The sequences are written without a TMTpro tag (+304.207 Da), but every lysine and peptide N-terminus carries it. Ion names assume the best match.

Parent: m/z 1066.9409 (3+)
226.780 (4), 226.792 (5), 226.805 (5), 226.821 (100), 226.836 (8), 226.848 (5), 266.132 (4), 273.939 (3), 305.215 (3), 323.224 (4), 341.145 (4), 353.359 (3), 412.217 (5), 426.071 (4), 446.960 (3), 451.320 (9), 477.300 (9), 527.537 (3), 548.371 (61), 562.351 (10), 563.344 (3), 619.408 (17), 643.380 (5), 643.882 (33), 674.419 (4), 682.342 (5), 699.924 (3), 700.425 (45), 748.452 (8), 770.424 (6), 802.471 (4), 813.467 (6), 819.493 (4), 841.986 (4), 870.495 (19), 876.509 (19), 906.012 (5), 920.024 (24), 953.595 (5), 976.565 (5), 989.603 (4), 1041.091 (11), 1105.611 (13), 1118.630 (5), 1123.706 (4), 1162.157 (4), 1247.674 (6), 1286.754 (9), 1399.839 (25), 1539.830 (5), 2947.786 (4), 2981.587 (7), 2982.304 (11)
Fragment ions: y1 +K 451.320; y2 +P 548.371; y3 +A 619.408; y4 +E 748.452; y5 +A 819.493; y6 +G 876.509; y7 +I 989.603; y8 +E 1118.630; y9 +Q[Deamidated] 1247.674; b3 +TKD 953.595; b3++ 477.300; b5 +GI 1123.706; b5++ 562.351; b6 +Y 1286.754; b6++ 643.882; b7 +L 1399.839; b7++ 700.425; b9++ +PE 813.467; b10++ +G 841.986; b11++ +G 870.495; b12++ +V 920.024; b13++ +I 976.565; b14++ +Q[Deamidated] 1041.091; b15++ +E 1105.611; b16++ +I 1162.157; y5-NH3 802.471; internal-PEGG 341.145; intact tag 305.215
Potential peptides:
1. TKDGIYLPEGGVIQ[Deamidated]EIGAEAPK 99%
Formula: C126[13C]21H239N27[15N]6O44
Precursor error: +0.1 ppm
Intensity explained: 63%
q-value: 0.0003
Protein's organism: Bdellovibrio bacteriovorus
Order not fixed by the main ion series: T1-D3, G4-I5, P8-E9

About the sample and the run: Protease used: trypsin. Spectrometer: Orbitrap Fusion Lumos.